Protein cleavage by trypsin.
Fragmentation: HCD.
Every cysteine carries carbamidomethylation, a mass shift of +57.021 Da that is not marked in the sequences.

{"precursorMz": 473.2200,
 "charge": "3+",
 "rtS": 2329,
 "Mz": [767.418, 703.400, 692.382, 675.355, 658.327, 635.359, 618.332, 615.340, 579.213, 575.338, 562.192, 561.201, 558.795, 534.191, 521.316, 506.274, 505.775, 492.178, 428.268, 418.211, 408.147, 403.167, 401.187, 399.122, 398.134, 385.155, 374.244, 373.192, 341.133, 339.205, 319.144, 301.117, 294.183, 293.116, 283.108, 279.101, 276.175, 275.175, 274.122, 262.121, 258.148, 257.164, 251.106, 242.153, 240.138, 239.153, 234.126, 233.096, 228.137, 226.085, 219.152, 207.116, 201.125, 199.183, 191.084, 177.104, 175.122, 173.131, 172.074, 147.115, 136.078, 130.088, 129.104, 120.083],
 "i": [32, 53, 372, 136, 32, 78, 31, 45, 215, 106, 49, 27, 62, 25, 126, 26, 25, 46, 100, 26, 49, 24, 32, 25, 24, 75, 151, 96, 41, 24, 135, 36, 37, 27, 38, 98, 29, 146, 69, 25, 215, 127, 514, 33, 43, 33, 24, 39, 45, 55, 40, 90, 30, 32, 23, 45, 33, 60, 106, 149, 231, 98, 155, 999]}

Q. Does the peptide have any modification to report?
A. No, there is none to report.

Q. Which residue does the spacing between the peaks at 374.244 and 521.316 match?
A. The residue matching the gap of 147.072 is phenylalanine (F), residue mass 147.068.

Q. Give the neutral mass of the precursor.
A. 1416.638 Da; that is (m/z − 1.00728) times 3.

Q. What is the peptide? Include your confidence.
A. DYENGFGNFVQK (99%)

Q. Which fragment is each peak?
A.
| m/z | ion |
|---|---|
| 120.083 | F immonium |
| 251.106 | a(2) |
| 692.382 | y(6) |
| 136.078 | Y immonium |
| 258.148 | y(2)-NH3 |
| 579.213 | b(5) |
| 129.104 | y(1)-H2O |
| 374.244 | y(3) |
| 147.115 | y(1) |
| 275.175 | y(2) |
| 675.355 | y(6)-NH3 |
| 319.144 | int. NGF |
| 257.164 | y(2)-H2O |
| 521.316 | y(4) |
| 172.074 | int. NG |
| 130.088 | y(1)-NH3 |
| 279.101 | b(2) |
| 635.359 | y(5) |
| 408.147 | b(3) |
| 228.137 | int. VQ |
| 283.108 | int. ENG-H2O |
| 301.117 | int. ENG |
| 618.332 | y(5)-NH3 |
| 293.116 | int. YE |
| 561.201 | b(5)-H2O |
| 418.211 | int. GNFV |
| 262.121 | int. NF |
| 234.126 | int. NF-CO |

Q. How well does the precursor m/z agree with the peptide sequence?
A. That is an error of +5.1 ppm, since the calculated m/z is 473.2176.

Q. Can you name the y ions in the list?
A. y1, y2, y3, y4, y5 and y6.